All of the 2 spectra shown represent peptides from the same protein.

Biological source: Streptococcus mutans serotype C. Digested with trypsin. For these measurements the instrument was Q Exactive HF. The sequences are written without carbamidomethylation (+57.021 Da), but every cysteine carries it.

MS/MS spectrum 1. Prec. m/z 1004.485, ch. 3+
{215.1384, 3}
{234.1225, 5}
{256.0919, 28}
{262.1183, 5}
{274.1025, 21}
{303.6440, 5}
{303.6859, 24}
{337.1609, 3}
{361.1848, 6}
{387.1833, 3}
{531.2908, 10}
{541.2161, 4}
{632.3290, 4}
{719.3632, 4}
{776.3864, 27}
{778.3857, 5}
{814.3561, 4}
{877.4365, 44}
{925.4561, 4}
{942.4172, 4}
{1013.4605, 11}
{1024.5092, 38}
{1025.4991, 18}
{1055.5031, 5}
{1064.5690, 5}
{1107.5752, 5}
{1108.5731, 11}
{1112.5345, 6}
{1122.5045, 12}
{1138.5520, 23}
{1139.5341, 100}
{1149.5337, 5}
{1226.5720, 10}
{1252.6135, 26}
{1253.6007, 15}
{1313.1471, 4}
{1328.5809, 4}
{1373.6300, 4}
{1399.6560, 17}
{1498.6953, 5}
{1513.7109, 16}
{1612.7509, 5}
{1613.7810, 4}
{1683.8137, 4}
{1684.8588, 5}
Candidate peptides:
- GSEIGDYIVEHQAVNFIN[+0.9840]FTGSTGIGER (confidence 95%)
Interpreted peaks: 234.1225 = internal-NF-CO; 256.0919 = b3-H2O; 262.1183 = internal-NF; 274.1025 = b3; 337.1609 = internal-HQA; 361.1848 = y3; 387.1833 = b4; 531.2908 = y5; 541.2161 = b6-H2O; 632.3290 = y6; 719.3632 = y7; 776.3864 = y8; 877.4365 = y9; 1024.5092 = y10; 1122.5045 = y11-NH3; 1139.5341 = y11; 1252.6135 = y12; 1313.1471 = y24²⁺; 1399.6560 = b13; 1498.6953 = b14; 1513.7109 = y14; 1612.7509 = b15; 1683.8137 = y16

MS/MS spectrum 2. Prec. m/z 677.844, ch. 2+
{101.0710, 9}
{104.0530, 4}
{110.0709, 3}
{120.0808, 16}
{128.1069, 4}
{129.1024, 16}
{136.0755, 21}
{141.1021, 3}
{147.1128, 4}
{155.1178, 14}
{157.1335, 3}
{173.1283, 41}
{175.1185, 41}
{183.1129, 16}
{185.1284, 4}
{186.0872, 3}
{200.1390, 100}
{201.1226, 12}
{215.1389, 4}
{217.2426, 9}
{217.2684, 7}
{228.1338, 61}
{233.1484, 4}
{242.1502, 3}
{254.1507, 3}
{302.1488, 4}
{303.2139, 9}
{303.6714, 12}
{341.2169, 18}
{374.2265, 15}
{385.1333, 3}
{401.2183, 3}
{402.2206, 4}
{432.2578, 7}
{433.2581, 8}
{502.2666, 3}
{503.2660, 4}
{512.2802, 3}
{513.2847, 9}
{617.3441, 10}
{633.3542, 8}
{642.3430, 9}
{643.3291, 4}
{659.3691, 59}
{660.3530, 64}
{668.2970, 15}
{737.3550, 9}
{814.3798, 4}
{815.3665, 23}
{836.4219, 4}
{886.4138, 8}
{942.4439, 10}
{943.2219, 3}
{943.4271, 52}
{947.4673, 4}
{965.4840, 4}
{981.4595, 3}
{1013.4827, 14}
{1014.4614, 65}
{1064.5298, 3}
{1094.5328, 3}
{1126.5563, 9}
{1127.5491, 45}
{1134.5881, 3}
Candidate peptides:
- NIIAGAFGYSGQ[+0.9840]R (confidence 95%)
Interpreted peaks: 120.0808 = F immonium; 136.0755 = Y immonium; 157.1335 = internal-IA-CO; 175.1185 = y1; 185.1284 = internal-IA; 200.1390 = a2; 228.1338 = b2; 242.1502 = internal-IAG; 341.2169 = b3; 668.2970 = y6; 815.3665 = y7; 886.4138 = y8; 943.4271 = y9; 1014.4614 = y10; 1127.5491 = y11

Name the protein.
NADP-dependent glyceraldehyde-3-phosphate dehydrogenase (gapN, Q59931).

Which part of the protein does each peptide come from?
GSEIGDYIVEHQAVNFINFTGSTGIGER (210-237), NIIAGAFGYSGQR (271-283).

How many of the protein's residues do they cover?
Covered: 41 of 475 residues = 9%.